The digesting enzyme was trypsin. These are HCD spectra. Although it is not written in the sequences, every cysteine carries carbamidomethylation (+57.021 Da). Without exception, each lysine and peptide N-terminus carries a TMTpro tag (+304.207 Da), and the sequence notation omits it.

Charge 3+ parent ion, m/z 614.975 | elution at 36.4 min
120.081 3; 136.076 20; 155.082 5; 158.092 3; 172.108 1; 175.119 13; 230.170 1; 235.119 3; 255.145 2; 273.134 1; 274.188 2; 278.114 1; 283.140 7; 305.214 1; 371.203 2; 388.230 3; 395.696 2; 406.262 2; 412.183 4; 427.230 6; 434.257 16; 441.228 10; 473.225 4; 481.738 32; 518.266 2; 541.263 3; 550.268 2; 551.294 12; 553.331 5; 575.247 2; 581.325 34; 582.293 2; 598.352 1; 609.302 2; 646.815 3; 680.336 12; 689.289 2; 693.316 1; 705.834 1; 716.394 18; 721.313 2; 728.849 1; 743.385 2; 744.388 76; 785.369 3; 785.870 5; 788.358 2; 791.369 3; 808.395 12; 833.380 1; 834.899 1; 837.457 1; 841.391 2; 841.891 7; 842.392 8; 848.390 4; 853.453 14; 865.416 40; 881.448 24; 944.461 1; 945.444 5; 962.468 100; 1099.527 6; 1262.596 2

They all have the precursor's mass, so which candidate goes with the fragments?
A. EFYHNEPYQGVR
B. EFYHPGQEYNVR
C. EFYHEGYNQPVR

The answer is EFYHPGQEYNVR, option B.

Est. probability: 0.99
Assigned peaks: imm. F = 120.081 | imm. Y = 136.076 | int(PG) = 155.082 | y1-NH3+ = 158.092 | y1+ = 175.119 | int(HP) = 235.119 | y2+ = 274.188 | int(YN) = 278.114 | int(PGQ) = 283.140 | intact tag = 305.214 | y3-NH3+ = 371.203 | y3+ = 388.230 | y6-H2O++ = 395.696 | a1+ = 406.262 | int(PGQE) = 412.183 | b1+ = 434.257 | b4++ = 441.228 | y8-NH3++ = 473.225 | y8++ = 481.738 | b6++ = 518.266 | y9-H2O++ = 541.263 | y9++ = 550.268 | y4+ = 551.294 | a2+ = 553.331 | int(PGQEY) = 575.247 | b2+ = 581.325 | b7++ = 582.293 | precursor-NH3+++ = 609.302 | b8++ = 646.815 | y5+ = 680.336 | int(PGQEYN) = 689.289 | a3+ = 716.394 | b3+ = 744.388 | b10++ = 785.369 | b10++ M+1 = 785.870 | y6-NH3+ = 791.369 | y6+ = 808.395 | b11++ = 834.899 | y7-NH3+ = 848.390 | a4+ = 853.453 | y7+ = 865.416 | b4+ = 881.448 | y8-H2O+ = 944.461 | y8-NH3+ = 945.444 | y8+ = 962.468 | y9+ = 1099.527 | y10+ = 1262.596